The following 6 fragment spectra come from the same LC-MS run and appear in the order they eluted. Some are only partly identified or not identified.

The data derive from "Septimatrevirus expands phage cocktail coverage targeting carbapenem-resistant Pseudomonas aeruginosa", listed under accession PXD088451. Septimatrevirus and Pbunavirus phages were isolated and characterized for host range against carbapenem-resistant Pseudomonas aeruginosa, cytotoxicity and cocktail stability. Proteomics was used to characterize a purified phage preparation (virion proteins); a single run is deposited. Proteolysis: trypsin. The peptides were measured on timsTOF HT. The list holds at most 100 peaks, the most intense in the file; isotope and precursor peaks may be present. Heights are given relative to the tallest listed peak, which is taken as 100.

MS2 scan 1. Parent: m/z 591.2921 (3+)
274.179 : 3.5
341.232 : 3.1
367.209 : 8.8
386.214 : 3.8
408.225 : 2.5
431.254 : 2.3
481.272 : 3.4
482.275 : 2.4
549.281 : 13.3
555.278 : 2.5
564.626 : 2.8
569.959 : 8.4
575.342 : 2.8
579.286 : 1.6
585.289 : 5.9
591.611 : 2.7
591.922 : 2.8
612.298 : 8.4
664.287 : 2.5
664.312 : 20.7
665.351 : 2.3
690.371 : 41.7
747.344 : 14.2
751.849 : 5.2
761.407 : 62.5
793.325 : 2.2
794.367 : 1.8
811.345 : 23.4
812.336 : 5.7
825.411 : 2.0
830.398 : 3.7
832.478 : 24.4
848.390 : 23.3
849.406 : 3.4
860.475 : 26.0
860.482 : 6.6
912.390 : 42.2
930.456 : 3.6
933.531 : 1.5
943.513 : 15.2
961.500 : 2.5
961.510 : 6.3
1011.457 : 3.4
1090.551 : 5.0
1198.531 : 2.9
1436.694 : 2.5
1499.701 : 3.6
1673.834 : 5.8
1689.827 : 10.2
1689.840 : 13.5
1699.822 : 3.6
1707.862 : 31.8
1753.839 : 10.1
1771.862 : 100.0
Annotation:
341.232 b3+
386.214 y3+
481.272 b9++
549.281 y4+
569.959 p-CH4SO+++
575.342 b5+
585.289 p-H2O+++
612.298 b11++
664.312 y5+
690.371 b6+
747.344 y6-CH4SO+
761.407 b7+
793.325 y6-H2O+
794.367 y13++
811.345 y6+
832.478 a8+
848.390 y7-CH4SO+
860.475 b8+
912.390 y7+
933.531 a9+
943.513 b9-H2O+
961.510 b9+
1011.457 y8+
1090.551 b10-H2O+
1436.694 b13-CH4SO+
1771.862 p+
Proposed peptide: ALRPHDAVTM[+15.9949]DYNPR (99%)
Order not fixed by the main ion series: A1-L2, P4-H5, N13-R15

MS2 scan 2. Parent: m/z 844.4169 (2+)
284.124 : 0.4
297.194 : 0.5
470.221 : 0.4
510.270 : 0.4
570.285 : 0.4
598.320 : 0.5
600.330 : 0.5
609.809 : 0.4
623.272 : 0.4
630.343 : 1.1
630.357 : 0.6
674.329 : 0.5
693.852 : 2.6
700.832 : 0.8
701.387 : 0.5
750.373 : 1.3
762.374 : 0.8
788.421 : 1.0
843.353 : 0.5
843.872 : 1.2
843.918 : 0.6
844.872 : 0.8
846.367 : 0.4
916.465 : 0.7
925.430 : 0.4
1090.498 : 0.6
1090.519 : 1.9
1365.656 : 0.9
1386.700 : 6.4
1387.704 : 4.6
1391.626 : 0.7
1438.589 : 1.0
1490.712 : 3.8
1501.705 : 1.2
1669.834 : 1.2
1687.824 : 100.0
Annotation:
284.124 b3-H2O+
470.221 b5+
598.320 b6+
600.330 y6+
609.809 y11++
693.852 y13++
925.430 b9+
1090.519 y10+
1386.700 y13+
1387.704 y13+ iso1
1501.705 y14+
1687.824 p+
Proposed peptide: SVDPAKPDDYGPAVEK (60%); alternatively something unlisted (40%)

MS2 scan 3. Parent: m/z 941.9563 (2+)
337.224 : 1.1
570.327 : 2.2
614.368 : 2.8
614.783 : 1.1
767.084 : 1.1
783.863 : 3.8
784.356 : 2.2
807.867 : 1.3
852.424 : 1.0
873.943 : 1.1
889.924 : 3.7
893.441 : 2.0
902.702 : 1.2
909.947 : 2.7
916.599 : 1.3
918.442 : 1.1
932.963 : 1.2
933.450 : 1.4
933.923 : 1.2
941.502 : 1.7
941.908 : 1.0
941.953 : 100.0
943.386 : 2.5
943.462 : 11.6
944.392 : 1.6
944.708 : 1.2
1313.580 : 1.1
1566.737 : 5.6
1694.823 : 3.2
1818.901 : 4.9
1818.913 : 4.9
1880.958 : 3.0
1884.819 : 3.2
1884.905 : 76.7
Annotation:
570.327 b6+
783.863 y15++
893.441 y8+
932.963 p-H2O++
933.450 p-NH3++
941.953 p++
1313.580 y12+
1566.737 y15+
1694.823 y16+
Proposed peptide: TSKPGVSGM[+15.9949]EPSVFSSNR (60%); alternatively something unlisted (40%)

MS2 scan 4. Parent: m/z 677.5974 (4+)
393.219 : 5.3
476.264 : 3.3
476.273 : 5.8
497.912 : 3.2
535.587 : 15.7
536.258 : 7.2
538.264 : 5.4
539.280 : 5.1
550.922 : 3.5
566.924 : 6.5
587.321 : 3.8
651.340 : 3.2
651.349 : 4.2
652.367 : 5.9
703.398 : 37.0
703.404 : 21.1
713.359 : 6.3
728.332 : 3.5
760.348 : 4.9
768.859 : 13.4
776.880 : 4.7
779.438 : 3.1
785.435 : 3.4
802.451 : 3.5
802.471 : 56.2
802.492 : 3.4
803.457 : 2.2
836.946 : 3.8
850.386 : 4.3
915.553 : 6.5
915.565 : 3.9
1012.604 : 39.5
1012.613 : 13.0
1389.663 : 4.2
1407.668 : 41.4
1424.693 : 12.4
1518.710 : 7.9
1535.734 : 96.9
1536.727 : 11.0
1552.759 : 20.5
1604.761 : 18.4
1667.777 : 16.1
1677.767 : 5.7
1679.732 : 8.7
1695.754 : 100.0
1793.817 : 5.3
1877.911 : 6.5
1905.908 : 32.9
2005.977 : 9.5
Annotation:
393.219 y7-NH3++
476.273 y4+
538.264 b5+
651.349 b6+
652.367 internal PLVNID
703.398 y6+
779.438 b7+
785.435 y7-NH3+
802.471 y7+
915.553 y8+
1012.604 y9+
1389.663 b13-H2O+
1407.668 b13+
1518.710 b14-NH3+
1535.734 b14+
1536.727 b14+ iso1
1667.777 a15+
1677.767 b15-H2O+
1695.754 b15+
1877.911 a17+
1905.908 b17+
Proposed peptide: LASEHLKPGC[+57.0215]QGEQC[+57.0215]PLVNIDTLK (90%)
Order not fixed by the main ion series: L1-H5, P8-E13, N19-I20, D21-K24

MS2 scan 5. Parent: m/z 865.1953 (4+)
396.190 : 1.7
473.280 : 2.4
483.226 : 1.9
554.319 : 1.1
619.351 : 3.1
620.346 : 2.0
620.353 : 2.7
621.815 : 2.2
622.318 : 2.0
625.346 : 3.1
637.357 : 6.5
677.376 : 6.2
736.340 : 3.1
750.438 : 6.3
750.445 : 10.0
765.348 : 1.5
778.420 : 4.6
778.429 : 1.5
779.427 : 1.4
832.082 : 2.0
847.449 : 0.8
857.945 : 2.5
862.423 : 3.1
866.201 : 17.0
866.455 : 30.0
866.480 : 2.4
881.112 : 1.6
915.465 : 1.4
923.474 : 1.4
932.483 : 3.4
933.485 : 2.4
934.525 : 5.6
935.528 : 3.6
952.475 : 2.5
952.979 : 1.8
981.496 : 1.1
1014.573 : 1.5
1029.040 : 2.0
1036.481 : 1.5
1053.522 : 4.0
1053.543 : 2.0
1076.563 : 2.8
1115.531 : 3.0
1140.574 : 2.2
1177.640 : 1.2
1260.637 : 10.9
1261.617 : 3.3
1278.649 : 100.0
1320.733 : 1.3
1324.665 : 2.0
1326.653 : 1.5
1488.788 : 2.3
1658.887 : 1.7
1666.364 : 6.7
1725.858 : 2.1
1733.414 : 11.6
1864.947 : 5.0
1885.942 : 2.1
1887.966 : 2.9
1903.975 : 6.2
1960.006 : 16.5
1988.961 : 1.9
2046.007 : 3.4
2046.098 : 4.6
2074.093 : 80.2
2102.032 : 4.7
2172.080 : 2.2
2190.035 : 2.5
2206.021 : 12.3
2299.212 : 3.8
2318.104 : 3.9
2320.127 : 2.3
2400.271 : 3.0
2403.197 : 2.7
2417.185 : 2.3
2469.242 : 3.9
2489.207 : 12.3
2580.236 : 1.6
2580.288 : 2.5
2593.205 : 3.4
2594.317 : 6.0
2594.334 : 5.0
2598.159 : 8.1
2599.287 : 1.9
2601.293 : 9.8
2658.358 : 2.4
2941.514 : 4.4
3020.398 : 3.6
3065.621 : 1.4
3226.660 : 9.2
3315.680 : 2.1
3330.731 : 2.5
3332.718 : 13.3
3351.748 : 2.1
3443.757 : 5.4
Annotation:
473.280 y4+
483.226 b4-H2O+
620.346 y5+
637.357 internal PELIPS
677.376 y6+
778.420 y7+
779.427 y7+ iso1
847.449 y8-H2O+
857.945 y16-NH3++
915.465 y17-NH3++
952.475 y9+
1053.522 y10+
1260.637 y12-H2O+
1261.617 y12-NH3+
1278.649 y12+
1488.788 y14+
1885.942 y18-H2O+
1903.975 y18+
2489.207 b23-NH3+
Proposed peptide: [+42.0106]-M[+15.9949]ITPELIPSPFAAQGDKDPIPQTSSTGFANLR (90%)
Order not fixed by the main ion series: M1-Q14, G15-D18, P19-I20, P21-Q22, A29-R32

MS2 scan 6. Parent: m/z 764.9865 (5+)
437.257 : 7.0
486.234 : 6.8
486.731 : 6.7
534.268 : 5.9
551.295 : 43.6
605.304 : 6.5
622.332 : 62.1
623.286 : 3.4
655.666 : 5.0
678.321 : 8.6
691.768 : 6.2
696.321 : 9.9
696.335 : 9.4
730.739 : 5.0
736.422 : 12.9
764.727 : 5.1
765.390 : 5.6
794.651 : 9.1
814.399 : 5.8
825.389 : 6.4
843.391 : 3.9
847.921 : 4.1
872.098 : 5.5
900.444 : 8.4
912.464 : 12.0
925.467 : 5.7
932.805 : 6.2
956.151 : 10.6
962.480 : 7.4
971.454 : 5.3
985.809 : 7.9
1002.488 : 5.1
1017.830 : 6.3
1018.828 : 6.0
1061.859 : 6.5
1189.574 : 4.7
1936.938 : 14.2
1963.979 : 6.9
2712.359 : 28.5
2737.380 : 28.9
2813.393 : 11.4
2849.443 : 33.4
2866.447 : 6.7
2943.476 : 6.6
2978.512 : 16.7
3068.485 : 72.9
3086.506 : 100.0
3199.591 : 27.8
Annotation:
437.257 y3+
486.234 b8++
534.268 y4-NH3+
551.295 y4+
605.304 y5-NH3+
622.332 y5+
678.321 b6-H2O+
696.335 b6+
825.389 b7-H2O+
847.921 b14++
971.454 b8+
1936.938 b16+
2712.359 b23+
2737.380 y24+
2813.393 b24+
2866.447 b25-H2O+
2978.512 y26+
3068.485 b27-H2O+
3086.506 b27+
3199.591 b28+
Proposed peptide: QHVETTFQISSLHWQNPEITHVVTASDIANYVR (90%)
Order not fixed by the main ion series: Q1-T6, S10-W14, Q15-N16, P17-V23, A25-D27, Y31-R33